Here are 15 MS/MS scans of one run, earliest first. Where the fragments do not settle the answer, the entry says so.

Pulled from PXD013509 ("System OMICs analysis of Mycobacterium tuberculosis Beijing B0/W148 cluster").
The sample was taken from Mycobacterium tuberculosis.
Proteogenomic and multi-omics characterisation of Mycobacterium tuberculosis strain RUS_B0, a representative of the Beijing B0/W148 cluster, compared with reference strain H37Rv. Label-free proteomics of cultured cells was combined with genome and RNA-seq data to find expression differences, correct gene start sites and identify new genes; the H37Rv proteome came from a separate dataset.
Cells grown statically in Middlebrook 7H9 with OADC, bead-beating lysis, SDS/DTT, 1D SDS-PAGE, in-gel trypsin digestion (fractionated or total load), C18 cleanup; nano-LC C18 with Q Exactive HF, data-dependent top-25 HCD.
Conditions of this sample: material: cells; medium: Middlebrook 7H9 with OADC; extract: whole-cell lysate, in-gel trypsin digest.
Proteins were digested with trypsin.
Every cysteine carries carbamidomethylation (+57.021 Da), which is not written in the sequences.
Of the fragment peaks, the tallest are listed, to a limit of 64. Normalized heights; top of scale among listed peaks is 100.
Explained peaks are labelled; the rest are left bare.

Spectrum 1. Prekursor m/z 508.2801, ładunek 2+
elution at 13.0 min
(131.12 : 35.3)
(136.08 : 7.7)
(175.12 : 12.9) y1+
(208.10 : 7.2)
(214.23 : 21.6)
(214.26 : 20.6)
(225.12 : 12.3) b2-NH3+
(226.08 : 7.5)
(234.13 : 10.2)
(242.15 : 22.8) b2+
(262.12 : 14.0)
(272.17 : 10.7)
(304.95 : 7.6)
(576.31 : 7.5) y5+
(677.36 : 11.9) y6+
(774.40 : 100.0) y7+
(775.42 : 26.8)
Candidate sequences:
1. IQPTTVNSR (prob. 0.99)
Species: Mycobacterium tuberculosis
Observed mass: 1014.546 Da

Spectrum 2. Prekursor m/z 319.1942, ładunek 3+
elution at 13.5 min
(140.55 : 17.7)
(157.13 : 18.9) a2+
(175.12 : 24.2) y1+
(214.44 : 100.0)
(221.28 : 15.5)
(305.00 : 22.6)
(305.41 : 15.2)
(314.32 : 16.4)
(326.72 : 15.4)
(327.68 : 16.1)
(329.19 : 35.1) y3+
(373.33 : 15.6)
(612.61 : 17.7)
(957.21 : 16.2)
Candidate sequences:
1. AINTVKPGR (prob. 0.90)
Species: Mycobacterium tuberculosis
Observed mass: 954.561 Da

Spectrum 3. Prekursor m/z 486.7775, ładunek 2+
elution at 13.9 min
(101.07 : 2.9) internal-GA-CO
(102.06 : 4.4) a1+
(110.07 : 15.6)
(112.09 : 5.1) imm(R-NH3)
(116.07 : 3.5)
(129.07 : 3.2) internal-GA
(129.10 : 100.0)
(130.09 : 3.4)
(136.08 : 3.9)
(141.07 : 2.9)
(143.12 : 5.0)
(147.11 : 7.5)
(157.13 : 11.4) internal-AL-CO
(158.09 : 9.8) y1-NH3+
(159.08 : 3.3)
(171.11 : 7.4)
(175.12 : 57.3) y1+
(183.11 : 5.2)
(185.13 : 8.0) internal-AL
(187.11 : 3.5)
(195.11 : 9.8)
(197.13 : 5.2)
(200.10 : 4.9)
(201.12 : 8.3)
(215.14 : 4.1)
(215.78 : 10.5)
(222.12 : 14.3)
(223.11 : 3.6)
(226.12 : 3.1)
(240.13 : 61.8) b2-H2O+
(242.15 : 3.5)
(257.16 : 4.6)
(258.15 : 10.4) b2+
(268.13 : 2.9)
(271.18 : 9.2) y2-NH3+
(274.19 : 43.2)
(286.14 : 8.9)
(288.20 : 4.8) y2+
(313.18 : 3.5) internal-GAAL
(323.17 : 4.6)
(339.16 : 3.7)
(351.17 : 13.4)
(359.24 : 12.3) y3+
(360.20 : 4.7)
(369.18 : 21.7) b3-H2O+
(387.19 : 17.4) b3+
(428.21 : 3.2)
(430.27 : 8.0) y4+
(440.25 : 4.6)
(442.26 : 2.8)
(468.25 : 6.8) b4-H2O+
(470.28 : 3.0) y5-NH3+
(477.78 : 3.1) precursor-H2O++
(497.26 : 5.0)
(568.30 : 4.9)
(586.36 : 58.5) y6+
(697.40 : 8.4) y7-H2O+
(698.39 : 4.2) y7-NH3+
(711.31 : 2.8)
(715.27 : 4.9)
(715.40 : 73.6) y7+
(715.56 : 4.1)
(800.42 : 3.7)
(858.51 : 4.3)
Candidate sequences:
1. EKEVGAALR (prob. 0.99)
Species: Mycobacterium tuberculosis
Observed mass: 971.540 Da

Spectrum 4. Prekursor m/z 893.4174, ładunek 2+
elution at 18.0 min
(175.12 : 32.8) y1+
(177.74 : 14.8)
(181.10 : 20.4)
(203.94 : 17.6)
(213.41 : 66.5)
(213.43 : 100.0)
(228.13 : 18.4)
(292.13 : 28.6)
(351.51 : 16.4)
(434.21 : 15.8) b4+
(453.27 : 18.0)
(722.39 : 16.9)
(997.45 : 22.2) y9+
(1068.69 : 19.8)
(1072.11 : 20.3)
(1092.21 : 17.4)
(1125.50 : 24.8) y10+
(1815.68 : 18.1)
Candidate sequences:
1. AAYQQVQAEHNAANDR (prob. 0.90)
Species: Mycobacterium tuberculosis
Observed mass: 1784.820 Da

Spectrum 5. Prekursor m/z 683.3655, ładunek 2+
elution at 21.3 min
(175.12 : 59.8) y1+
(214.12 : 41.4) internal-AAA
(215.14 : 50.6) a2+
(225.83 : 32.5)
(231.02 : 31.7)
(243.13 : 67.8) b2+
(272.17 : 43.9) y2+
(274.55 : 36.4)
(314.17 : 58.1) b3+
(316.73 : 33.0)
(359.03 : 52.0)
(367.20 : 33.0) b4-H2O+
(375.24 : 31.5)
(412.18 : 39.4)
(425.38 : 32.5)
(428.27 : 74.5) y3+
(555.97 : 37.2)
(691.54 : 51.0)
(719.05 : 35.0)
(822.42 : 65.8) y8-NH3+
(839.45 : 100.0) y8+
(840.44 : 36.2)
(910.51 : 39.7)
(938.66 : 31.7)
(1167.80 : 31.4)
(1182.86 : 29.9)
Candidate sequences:
1. ELAAAAPAGADRPR (prob. 0.90)
Species: Mycobacterium tuberculosis
Observed mass: 1364.716 Da

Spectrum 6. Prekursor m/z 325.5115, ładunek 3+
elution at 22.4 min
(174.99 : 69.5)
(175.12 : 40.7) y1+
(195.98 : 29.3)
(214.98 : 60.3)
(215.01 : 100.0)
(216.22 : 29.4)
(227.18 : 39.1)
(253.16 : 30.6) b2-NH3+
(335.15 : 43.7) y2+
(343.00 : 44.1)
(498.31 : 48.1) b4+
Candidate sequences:
1. LRLDAACR (prob. 0.90)
Species: Mycobacterium tuberculosis
Observed mass: 973.513 Da

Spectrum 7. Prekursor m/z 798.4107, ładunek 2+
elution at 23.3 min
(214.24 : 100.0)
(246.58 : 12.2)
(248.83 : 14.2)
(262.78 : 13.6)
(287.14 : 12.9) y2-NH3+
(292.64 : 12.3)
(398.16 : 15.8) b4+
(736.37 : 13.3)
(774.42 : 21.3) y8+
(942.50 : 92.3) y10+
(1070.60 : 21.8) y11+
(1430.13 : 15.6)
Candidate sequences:
1. GPDQQKPAGVLSGGER (prob. 0.90)
Species: Mycobacterium tuberculosis
Observed mass: 1594.807 Da

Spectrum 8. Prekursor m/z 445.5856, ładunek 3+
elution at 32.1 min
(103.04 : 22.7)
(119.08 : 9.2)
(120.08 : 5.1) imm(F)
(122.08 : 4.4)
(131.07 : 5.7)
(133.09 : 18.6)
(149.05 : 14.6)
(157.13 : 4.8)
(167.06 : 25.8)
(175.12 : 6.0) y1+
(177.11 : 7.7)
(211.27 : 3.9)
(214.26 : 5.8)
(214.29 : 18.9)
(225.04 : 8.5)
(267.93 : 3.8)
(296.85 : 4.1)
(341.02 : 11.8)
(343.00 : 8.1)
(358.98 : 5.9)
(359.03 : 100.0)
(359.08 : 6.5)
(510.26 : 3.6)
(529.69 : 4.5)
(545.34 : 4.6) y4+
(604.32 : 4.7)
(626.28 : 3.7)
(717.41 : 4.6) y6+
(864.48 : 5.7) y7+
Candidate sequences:
1. TQAAVFATELKR (prob. 0.90)
Species: Mycobacterium tuberculosis
Observed mass: 1333.735 Da

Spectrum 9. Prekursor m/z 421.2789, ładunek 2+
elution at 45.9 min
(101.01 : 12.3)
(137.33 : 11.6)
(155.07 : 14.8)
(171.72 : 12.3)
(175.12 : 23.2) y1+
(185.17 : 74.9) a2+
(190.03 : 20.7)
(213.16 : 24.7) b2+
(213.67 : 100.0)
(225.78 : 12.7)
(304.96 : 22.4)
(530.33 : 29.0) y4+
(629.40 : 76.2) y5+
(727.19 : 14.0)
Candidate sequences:
1. VLVELLR (prob. 0.90)
Observed mass: 840.543 Da

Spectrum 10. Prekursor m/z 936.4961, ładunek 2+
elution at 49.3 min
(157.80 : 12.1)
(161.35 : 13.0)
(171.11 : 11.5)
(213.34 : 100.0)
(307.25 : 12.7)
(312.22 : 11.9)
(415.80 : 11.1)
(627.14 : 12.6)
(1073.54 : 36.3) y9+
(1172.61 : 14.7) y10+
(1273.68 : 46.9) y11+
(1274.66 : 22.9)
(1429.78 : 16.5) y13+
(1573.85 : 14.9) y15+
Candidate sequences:
1. IANGSGVTVSEVNQLVER (prob. 0.90)
Species: Mycobacterium tuberculosis
Observed mass: 1870.978 Da

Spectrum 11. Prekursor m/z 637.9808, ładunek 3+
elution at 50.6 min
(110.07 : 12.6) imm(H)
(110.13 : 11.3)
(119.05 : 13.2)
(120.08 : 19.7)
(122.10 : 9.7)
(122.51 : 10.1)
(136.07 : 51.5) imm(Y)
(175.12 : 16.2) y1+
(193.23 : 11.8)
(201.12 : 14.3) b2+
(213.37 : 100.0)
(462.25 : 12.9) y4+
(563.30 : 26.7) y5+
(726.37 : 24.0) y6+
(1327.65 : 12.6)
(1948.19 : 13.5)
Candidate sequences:
1. VTADLHDATVYYTVMGR (prob. 0.90)
Species: Mycobacterium tuberculosis
Observed mass: 1910.921 Da

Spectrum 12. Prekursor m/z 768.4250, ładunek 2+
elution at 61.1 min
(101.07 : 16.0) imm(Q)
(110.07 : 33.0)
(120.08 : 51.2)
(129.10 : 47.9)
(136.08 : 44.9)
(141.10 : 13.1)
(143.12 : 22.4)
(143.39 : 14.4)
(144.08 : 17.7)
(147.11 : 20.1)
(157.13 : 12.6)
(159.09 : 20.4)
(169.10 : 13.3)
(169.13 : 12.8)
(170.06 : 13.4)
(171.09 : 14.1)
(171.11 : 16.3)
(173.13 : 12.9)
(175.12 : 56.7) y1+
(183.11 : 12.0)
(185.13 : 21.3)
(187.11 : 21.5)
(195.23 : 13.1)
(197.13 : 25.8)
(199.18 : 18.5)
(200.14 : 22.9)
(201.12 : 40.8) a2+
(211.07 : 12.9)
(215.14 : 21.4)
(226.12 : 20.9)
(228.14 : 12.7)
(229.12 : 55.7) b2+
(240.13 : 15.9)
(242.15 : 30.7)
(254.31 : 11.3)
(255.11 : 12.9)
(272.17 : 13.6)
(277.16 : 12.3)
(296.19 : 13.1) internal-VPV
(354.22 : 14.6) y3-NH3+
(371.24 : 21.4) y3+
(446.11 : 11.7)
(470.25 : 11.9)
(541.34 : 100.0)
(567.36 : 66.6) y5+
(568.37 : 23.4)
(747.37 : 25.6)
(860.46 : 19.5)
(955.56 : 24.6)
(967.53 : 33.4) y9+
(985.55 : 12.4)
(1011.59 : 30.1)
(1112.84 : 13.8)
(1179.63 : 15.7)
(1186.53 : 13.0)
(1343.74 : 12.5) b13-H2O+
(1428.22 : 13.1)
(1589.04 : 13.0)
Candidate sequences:
1. DLLQVVADDPVPVR (prob. 0.90)
Species: Mycobacterium tuberculosis
Observed mass: 1534.835 Da

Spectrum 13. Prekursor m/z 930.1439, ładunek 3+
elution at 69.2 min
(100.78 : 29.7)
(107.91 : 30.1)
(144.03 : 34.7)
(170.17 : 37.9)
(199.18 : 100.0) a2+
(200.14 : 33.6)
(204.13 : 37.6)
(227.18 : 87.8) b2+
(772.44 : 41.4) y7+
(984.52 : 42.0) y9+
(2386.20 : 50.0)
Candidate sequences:
1. ILAEFPDYLTEEQRVPDNLAELGR (prob. 0.60)
2. something unlisted (prob. 0.40)
Observed mass: 2787.410 Da

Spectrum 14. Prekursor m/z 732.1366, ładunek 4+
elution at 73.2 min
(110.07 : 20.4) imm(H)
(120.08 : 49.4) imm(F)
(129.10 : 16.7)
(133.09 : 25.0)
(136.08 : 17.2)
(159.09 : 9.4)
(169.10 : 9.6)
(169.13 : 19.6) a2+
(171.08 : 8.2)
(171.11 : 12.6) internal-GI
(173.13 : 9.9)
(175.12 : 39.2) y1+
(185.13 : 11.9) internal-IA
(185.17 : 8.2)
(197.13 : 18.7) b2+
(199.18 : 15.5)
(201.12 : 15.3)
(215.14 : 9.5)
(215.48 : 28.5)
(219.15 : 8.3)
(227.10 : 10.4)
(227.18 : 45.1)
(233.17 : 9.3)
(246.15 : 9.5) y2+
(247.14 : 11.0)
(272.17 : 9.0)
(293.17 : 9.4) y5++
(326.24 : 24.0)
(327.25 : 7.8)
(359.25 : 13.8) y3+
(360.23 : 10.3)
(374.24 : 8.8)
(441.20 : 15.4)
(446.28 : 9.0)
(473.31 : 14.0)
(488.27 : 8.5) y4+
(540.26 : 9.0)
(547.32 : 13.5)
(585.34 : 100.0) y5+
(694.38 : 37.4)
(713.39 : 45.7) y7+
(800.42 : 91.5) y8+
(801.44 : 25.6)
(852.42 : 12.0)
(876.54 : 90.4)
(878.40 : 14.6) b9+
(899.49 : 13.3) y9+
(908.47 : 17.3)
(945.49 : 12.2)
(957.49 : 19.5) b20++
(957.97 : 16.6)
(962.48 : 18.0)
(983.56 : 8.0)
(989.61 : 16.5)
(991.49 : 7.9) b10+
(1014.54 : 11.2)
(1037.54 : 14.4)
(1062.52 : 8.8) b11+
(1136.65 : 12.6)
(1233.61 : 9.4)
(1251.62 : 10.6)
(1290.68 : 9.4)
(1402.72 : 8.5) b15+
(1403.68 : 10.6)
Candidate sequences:
1. VPGPHFDAGIAGAVLHSTADLVSGAPELAR (prob. 0.90)
Observed mass: 2924.517 Da

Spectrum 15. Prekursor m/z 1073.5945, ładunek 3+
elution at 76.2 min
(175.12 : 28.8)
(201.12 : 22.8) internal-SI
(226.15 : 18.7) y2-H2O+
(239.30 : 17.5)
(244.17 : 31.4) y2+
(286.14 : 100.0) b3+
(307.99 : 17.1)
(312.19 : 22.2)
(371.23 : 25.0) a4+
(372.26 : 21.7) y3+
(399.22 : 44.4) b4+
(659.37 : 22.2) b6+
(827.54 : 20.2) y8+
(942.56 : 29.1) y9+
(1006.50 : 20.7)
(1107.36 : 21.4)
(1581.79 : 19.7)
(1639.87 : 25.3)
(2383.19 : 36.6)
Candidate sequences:
1. GDIILFIDELHTLVGAGAAEGAIDAASILKPK (prob. 0.60)
2. something unlisted (prob. 0.40)
Observed mass: 3217.762 Da